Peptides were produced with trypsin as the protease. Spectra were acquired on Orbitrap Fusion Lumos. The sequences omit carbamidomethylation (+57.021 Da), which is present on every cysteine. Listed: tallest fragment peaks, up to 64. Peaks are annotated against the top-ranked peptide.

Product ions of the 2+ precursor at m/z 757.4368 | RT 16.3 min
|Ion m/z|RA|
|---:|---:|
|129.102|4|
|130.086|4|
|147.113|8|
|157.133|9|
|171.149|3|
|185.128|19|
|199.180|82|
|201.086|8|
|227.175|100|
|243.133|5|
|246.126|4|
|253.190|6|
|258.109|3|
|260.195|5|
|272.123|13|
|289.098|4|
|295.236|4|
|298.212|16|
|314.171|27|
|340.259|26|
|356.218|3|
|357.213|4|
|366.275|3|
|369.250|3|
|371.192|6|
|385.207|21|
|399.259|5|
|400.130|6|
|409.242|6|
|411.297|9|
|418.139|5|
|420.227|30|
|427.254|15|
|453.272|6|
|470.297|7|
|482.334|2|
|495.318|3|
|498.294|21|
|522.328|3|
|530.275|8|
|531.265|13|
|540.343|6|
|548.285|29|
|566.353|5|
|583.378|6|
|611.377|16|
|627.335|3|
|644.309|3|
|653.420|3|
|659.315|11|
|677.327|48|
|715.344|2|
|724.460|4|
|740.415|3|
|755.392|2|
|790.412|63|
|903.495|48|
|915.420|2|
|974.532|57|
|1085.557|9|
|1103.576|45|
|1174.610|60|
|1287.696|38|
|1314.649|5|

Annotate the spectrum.
147.11,y1
260.20,y2
420.23,y3
548.29,y4
677.33,y5
790.41,y6
903.50,y7
974.53,y8
1103.58,y9
1174.61,y10
1287.70,y11
227.18,b2
340.26,b3
411.30,b4
540.34,b5
611.38,b6
724.46,b7
129.10,y1-H2O
130.09,y1-NH3
530.28,y4-H2O
659.32,y5-H2O
1085.56,y9-H2O
522.33,b5-H2O
199.18,a2
583.38,a6
157.13,internal LA-CO
185.13,internal LA
201.09,internal AE
243.13,internal LE
258.11,internal EQ
272.12,internal AEA
289.10,internal QC
298.21,internal LLA
314.17,internal LAE
356.22,internal LLE
371.19,internal LEQ
385.21,internal LAEA
400.13,internal EQC-H2O
418.14,internal EQC
427.25,internal LLAE

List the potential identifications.
LLLAEALLEQCLK (very strong)

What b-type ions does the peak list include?
b2, b3, b4, b5, b6 and b7.

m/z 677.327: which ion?
The ion y5 gives the peak at m/z 677.327; it corresponds to the last 5 residues (EQCLK), charge 1+.